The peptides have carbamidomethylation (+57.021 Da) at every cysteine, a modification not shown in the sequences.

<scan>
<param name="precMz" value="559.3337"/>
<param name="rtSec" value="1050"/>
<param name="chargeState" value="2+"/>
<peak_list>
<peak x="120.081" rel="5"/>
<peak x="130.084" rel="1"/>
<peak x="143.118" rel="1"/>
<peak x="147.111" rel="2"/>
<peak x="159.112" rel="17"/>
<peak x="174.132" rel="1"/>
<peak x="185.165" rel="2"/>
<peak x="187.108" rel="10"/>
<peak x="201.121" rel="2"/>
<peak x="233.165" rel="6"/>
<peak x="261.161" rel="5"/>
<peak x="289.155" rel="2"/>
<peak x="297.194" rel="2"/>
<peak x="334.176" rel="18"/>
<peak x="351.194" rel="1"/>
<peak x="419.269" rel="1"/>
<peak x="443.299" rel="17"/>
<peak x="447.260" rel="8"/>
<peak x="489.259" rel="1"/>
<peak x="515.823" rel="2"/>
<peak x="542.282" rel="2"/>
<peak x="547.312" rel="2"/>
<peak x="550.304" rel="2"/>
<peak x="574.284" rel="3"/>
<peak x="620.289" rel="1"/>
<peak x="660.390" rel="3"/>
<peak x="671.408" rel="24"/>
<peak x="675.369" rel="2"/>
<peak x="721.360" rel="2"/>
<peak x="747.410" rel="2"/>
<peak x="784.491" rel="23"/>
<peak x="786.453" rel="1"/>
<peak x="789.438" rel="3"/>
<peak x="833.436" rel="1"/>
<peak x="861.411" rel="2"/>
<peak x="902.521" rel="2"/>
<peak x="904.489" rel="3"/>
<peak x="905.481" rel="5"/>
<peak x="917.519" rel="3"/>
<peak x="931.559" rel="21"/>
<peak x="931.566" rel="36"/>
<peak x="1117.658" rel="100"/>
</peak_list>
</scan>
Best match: SVFIIDPAKK (secure, 99%)
Modified residues: none; Calculated mass: 1116.6543 Da; Mass error: -1.3 ppm; Explained intensity: 76%; Backbone bonds with an ion: 6 of 9
Annotated peaks: 1117.658 (precursor), 671.408 (y6), 784.491 (y7), 931.559 (y8), 334.176 (b3), 159.112 (a2), 443.299 (y4), 187.108 (b2), 447.260 (b4), 233.165 (int FI-CO), 120.081 (imm F), 261.161 (int FI), 675.369 (b6), 147.111 (y1), 515.823 (y9^2), 297.194 (int PAK), 130.084 (y1-NH3)

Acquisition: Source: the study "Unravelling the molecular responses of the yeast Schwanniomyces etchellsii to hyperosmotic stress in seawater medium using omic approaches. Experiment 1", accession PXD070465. Sample details: organism: Schwanniomyces etchellsii; strain: CECT 11406; material: yeast cells. Peptides were produced with trypsin as the protease. Run on TripleTOF 6600+.